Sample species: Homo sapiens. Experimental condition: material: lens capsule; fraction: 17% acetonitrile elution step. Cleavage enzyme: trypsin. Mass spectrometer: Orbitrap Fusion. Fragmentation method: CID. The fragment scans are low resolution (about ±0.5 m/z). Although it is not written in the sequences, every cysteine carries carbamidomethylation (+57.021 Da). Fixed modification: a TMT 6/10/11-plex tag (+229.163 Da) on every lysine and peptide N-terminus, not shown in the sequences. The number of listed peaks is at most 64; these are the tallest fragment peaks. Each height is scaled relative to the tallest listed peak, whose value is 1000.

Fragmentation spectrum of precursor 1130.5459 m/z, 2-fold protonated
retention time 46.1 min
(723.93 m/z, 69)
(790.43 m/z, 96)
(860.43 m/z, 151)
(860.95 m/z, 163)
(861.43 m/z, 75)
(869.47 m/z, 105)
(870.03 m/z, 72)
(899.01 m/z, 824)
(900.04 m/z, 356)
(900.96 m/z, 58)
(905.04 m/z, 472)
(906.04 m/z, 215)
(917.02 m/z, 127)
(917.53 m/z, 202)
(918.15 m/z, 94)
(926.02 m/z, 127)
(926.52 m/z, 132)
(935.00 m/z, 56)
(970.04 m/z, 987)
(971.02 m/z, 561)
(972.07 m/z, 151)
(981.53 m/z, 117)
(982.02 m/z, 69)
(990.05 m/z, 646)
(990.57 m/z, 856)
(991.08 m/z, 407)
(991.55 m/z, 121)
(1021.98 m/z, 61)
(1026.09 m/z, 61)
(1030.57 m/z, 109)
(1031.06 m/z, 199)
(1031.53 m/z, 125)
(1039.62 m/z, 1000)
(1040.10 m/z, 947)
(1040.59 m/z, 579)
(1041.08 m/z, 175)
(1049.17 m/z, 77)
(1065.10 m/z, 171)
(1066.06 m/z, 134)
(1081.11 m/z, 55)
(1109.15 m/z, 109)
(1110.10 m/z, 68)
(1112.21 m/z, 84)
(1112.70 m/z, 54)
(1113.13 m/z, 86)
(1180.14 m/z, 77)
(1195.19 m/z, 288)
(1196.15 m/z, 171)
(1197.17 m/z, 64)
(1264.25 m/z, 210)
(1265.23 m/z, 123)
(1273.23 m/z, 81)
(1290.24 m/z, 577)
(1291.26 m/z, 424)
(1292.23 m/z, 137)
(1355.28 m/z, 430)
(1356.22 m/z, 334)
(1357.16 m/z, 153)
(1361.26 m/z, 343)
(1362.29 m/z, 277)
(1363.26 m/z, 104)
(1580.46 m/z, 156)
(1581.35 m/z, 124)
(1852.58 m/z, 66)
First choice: HSQTTDAPQCPQGTLQVY
Probability: 0.99
Calculated mass: 2259.0793 Da; Mass error: -0.9 ppm; Share of listed intensity explained: 57%; Backbone bonds with an ion: 7 of 17; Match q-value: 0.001; Species: Homo sapiens; Neutral mass: 2259.077 Da; Residues the ladder does not order: H1-D6, P8-Q9, P11-Q12, G13-Q16
Matched peaks: 899.01 is b6; 900.04 is b6 iso1; 905.04 is y8; 906.04 is y8 iso1; 970.04 is b7; 971.02 is b7 iso1; 990.57 is b16++; 1039.62 is b17++; 1049.17 is b8-H2O; 1065.10 is y9; 1066.06 is y9 iso1; 1195.19 is b9; 1196.15 is b9 iso1; 1273.23 is y11-NH3; 1290.24 is y11; 1291.26 is y11 iso1; 1355.28 is b10; 1356.22 is b10 iso1; 1361.26 is y12; 1362.29 is y12 iso1; 1580.46 is b12; 1581.35 is b12 iso1